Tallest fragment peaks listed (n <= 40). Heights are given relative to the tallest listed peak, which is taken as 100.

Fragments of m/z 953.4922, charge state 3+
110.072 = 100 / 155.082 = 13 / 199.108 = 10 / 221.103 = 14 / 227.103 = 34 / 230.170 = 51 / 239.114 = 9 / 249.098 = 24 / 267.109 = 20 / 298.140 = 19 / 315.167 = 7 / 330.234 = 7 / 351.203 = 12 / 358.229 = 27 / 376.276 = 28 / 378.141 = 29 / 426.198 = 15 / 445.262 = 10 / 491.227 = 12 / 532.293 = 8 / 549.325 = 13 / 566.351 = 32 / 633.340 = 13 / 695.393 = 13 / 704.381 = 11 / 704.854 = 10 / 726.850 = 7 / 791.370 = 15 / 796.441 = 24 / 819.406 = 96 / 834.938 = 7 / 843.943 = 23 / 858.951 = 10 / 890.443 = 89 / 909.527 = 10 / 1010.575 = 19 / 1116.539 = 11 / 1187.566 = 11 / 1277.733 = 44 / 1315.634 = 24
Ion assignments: 376.276 y1, 566.351 y2, 695.393 y3, 796.441 y4, 909.527 y5, 1010.575 y6, 1277.733 y9, 358.229 b1, 445.262 b2, 532.293 b3, 633.340 b4, 704.381 b5, 819.406 b6, 890.443 b7, 1116.539 b9, 1187.566 b10, 1315.634 b11, 726.850 b12^2, 791.370 b13^2, 549.325 y2-17, 330.234 a1, 155.082 int PG, 199.108 int PE-28, 227.103 int PE, 239.114 int HE-28, 249.098 int HE-18, 267.109 int HE, 298.140 int APE, 426.198 int PEAQ, 110.072 imm(H), 230.170 intact tag
Ranked matches:
1) (tmt)-QSSTADAPEAQHEPGITITEW(kyn)K(tmt) (confidence 0.90)
Mods: a TMT 6/10/11-plex tag on the N-terminus, oxidation to kynurenine on W21 and a TMT 6/10/11-plex tag on K22
Monoisotopic mass: 2857.4500 Da
Bond coverage: 18 of 21
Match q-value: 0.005
Organism: Mus musculus

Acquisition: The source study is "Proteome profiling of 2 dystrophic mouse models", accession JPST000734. Organism of origin: Mus musculus. Recorded for this sample: strain: C57BL/6 background; material: tibialis anterior muscle; health: mixed: healthy and Duchenne muscular dystrophy models; multiplexed genotypes: wild type, mdx, mdx52 (3 mice each); fraction: IEF fraction 41. Digestion was done with trypsin. Instrument: Q Exactive, HCD.